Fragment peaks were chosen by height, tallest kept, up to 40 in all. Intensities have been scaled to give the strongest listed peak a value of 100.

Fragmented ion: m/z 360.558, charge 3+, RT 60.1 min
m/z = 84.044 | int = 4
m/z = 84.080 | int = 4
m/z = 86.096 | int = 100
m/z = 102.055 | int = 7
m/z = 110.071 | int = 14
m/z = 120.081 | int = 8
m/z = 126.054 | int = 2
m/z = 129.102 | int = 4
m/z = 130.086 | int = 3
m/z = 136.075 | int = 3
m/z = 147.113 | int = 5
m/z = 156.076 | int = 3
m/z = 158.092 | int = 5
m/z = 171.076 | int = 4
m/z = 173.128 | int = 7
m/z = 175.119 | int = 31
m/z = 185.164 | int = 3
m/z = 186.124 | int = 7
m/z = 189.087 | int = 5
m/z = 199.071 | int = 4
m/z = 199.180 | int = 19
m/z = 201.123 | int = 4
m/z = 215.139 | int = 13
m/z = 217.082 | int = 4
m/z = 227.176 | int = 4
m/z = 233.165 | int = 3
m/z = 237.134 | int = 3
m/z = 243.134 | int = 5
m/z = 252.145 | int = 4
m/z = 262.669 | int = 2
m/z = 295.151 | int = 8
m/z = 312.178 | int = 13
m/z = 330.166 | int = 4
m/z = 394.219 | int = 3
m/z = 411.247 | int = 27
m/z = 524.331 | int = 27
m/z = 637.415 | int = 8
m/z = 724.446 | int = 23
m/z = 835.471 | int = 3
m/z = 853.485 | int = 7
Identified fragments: 175.119 [y(1) +R] | 312.178 [y(2) +H] | 411.247 [y(3) +V] | 524.331 [y(4) +L] | 262.669 [y(4)^2] | 637.415 [y(5) +L] | 724.446 [y(6) +S] | 853.485 [y(7) +E] | 227.176 [b(2) +LL] | 158.092 [y(1)-NH3] | 295.151 [y(2)-NH3] | 394.219 [y(3)-NH3] | 835.471 [y(7)-H2O] | 199.180 [a(2)] | 173.128 [int SL-CO] | 189.087 [int ES-CO] | 199.071 [int ES-H2O] | 201.123 [int SL] | 215.139 [int LE-CO] | 217.082 [int ES] | 237.134 [int VH] | 243.134 [int LE] | 330.166 [int LES] | 84.044 [imm E-H2O] | 86.096 [imm L/I] | 102.055 [imm E] | 110.071 [imm H]
Putative peptide: LLESLLVHR, 99%
Molecular formula: C49H86N14O13; Bond coverage: 7 of 8; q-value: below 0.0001; Protein match: AP2 domain transcription factor AP2IX-7 (AP2IX7, S8GHU6)

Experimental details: Biological source: Toxoplasma gondii ME49. The sample: strain: ME49; extract: in-gel tryptic digest. The digesting enzyme was trypsin. Measurements were performed with Orbitrap Eclipse as the instrument.